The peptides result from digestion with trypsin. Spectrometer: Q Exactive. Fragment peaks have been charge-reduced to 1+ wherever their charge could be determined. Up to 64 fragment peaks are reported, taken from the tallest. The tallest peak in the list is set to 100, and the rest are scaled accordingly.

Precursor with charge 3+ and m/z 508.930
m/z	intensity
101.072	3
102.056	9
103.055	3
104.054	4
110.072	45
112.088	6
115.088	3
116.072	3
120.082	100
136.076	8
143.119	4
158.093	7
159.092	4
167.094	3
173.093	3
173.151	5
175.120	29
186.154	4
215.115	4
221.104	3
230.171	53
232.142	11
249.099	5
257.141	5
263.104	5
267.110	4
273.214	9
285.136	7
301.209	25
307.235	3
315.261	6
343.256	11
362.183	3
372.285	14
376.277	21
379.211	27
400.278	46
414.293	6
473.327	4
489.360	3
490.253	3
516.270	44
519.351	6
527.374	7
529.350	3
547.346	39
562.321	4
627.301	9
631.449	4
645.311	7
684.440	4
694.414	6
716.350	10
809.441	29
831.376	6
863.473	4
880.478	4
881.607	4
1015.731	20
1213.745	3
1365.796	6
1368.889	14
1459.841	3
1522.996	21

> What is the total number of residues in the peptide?
The peptide has 11 residues.

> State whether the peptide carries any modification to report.
Yes, list a TMT 6/10/11-plex tag on the N-terminus.

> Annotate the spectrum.
175.120 y1
232.142 y2
379.211 y3
516.270 y4
645.311 y5
716.350 y6
831.376 y7
301.209 b1
400.278 b2
547.346 b3
694.414 b4
809.441 b5
880.478 b6
158.093 y1-NH3
215.115 y2-NH3
362.183 y3-NH3
627.301 y5-H2O
273.214 a1
372.285 a2
519.351 a3
249.099 internal EH-H2O
257.141 internal HF-CO
263.104 internal FD
267.110 internal EH
285.136 internal HF
102.056 imm E
110.072 imm H
112.088 imm R-NH3
120.082 imm F
230.171 tag ion

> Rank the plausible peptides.
1. [TMT6plex]-AVFFDAEHFGR: near certain

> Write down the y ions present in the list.
y1, y2, y3, y4, y5, y6 and y7.